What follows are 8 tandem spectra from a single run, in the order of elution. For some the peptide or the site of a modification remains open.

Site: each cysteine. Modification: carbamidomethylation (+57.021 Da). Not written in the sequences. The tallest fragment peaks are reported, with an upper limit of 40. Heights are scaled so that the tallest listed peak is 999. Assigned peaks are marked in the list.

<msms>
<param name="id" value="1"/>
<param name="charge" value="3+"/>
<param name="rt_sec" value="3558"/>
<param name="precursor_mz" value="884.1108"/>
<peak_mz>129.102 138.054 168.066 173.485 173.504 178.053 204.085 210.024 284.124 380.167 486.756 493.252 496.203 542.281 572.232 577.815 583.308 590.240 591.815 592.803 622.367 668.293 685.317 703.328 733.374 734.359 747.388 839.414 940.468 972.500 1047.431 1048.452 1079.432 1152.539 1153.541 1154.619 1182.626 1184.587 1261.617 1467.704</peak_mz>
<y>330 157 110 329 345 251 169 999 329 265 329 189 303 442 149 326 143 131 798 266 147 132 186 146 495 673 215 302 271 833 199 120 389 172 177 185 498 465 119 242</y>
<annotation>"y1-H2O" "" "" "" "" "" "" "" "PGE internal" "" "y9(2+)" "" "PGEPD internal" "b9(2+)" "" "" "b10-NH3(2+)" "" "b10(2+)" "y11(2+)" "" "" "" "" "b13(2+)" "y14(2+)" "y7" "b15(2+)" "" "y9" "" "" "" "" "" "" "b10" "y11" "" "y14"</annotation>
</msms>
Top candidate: KLEGNRQEQVPGEPDPQGVSEVEK with an M+1 precursor
Confidence in the match: 60%

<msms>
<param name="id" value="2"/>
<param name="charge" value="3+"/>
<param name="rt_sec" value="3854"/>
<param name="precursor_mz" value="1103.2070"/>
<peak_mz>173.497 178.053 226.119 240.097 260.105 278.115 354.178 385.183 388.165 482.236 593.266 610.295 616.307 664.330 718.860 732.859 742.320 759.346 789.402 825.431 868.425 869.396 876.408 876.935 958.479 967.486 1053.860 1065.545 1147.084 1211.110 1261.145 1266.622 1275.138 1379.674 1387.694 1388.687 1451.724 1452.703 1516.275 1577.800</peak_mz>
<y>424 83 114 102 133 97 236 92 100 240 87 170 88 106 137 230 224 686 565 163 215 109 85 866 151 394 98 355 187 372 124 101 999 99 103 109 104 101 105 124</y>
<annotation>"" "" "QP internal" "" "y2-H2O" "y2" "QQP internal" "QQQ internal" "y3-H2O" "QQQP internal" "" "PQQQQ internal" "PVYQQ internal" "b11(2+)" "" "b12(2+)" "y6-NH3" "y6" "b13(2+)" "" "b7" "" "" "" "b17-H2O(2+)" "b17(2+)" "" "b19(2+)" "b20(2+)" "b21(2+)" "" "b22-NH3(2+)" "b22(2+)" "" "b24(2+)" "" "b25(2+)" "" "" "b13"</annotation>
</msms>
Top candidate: RPTEQQQPQPHHIPTSAPVYQQPQQQQM
Confidence in the match: 90%

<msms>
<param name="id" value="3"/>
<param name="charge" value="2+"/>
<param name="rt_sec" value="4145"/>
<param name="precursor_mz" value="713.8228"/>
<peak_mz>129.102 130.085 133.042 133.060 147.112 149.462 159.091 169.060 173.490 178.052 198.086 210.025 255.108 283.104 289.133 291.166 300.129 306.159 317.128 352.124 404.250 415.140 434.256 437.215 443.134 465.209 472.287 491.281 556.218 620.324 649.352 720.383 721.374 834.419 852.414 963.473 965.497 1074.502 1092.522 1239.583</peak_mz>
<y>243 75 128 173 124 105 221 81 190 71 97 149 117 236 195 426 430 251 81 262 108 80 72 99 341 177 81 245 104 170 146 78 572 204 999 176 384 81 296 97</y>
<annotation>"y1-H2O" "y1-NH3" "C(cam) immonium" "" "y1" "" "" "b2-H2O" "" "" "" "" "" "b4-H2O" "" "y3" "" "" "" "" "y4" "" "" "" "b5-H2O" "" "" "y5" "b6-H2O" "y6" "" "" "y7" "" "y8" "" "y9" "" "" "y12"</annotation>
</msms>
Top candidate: EGGGCIMTESIGSK with an M+1 precursor
Confidence in the match: 99%

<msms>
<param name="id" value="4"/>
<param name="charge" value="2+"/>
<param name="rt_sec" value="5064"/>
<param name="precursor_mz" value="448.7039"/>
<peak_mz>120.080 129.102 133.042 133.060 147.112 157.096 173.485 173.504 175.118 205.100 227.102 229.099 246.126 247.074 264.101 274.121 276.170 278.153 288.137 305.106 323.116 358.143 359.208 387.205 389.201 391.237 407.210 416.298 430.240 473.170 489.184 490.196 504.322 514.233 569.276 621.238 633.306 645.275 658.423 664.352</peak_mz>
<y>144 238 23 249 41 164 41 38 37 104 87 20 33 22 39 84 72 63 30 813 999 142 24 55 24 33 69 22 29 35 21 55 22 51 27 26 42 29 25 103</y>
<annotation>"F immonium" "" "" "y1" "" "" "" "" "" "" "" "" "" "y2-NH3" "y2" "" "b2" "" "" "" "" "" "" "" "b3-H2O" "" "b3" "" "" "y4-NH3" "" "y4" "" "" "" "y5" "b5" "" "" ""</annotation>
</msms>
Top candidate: FKMPEMN
Confidence in the match: 95%

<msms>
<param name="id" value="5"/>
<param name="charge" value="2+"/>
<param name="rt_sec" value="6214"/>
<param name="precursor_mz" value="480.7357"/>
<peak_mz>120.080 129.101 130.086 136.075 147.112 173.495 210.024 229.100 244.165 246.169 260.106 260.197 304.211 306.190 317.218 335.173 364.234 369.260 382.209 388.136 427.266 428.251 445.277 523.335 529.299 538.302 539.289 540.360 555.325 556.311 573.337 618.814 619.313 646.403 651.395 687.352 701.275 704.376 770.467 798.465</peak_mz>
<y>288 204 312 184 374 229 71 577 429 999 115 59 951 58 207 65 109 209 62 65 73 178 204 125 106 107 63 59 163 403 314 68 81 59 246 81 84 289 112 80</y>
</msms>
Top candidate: no peptide assigned

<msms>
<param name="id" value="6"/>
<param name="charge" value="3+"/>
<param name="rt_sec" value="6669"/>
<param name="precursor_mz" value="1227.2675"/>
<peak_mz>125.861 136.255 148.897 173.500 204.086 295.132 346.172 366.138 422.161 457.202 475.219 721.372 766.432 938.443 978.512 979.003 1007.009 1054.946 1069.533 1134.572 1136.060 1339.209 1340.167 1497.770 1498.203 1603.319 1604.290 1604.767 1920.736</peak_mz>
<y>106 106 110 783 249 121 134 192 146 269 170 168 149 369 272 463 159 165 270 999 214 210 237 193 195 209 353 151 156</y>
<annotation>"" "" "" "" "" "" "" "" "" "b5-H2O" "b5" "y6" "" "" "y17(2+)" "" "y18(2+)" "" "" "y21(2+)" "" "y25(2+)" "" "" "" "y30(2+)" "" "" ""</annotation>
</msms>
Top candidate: TGTSQPN(+0.98)GQMPQAIPSAGPPLQEAQTQIETTKDEK
Confidence in the match: 45%
Other possibilities: TGTSQPNGQMPQAIPSAGPPLQEAQTQIETTKDEK with an M+1 precursor (prob. 10%)
Deamidation and a 13C precursor both add about 1 Da.

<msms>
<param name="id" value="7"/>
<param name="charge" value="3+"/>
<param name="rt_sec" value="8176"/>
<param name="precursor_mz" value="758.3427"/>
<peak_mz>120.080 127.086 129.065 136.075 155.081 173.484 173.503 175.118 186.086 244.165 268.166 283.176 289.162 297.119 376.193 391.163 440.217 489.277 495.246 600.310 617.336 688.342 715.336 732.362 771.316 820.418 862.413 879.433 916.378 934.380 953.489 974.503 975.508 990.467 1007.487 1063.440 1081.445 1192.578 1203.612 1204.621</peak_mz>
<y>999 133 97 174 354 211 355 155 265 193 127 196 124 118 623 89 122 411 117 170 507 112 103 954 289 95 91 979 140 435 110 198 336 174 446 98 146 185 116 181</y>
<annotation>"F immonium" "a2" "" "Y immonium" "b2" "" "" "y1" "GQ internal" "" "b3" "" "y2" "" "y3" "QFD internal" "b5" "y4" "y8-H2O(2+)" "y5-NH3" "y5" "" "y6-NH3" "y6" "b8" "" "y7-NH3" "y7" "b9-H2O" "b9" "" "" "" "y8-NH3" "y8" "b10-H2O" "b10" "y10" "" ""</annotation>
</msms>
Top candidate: GPLN(+0.98)GDTDYFGQQFDQLSNR
Confidence in the match: 95%

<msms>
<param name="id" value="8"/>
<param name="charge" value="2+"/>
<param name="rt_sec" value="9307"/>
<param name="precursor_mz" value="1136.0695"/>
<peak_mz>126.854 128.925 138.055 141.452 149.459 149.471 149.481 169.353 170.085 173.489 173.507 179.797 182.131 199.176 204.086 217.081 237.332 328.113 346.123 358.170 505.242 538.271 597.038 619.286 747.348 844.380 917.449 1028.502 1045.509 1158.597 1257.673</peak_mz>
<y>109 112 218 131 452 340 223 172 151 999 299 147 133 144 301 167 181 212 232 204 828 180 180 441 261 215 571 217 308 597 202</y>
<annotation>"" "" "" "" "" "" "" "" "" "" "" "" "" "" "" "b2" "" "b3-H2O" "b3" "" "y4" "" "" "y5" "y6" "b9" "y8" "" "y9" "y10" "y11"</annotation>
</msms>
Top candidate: TN(+0.98)ELGDGGVGLVLQGLQNPTCK
Confidence in the match: 90%

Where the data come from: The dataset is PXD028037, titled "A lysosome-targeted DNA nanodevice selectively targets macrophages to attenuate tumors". The sample was sourced from Mus musculus. Peptides were produced with trypsin as the protease. The fragmentation method was HCD, and the measurements were made on Orbitrap Fusion Lumos.